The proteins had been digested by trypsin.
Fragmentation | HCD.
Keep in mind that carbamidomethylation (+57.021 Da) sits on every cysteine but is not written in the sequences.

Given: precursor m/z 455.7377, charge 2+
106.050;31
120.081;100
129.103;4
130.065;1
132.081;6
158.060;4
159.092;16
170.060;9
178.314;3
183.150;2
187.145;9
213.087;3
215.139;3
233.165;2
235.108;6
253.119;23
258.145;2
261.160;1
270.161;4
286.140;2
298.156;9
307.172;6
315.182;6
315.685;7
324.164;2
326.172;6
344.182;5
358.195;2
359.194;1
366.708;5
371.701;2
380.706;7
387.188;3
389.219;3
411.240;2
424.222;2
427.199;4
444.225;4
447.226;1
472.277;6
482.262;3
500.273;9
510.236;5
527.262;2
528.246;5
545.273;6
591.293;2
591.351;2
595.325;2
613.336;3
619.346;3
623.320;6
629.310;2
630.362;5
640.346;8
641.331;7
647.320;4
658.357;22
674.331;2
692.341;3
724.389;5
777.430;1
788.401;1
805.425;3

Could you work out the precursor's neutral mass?
It is 909.461 Da, since (m/z − 1.00728) × 2 gives that value.

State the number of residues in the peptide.
Its length is 7 residues.

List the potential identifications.
WKETLFS (99%)

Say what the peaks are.
106.050 -> y1 | 120.081 -> imm(F) | 159.092 -> imm(W) | 187.145 -> int(TL-CO) | 215.139 -> int(TL) | 233.165 -> int(LF-CO) | 235.108 -> y2-H2O | 253.119 -> y2 | 258.145 -> int(KE) | 261.160 -> int(LF) | 298.156 -> b2-NH3 | 315.182 -> b2 | 326.172 -> int(ETL-H2O) | 344.182 -> int(ETL) | 359.194 -> int(KET) | 427.199 -> b3-NH3 | 444.225 -> b3 | 447.226 -> p-NH3++ | 472.277 -> int(KETL) | 527.262 -> b4-H2O | 528.246 -> b4-NH3 | 545.273 -> b4 | 630.362 -> a5 | 640.346 -> b5-H2O | 641.331 -> b5-NH3 | 658.357 -> b5 | 724.389 -> y6 | 777.430 -> a6 | 788.401 -> b6-NH3 | 805.425 -> b6

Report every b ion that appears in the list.
b2, b3, b4, b5 and b6.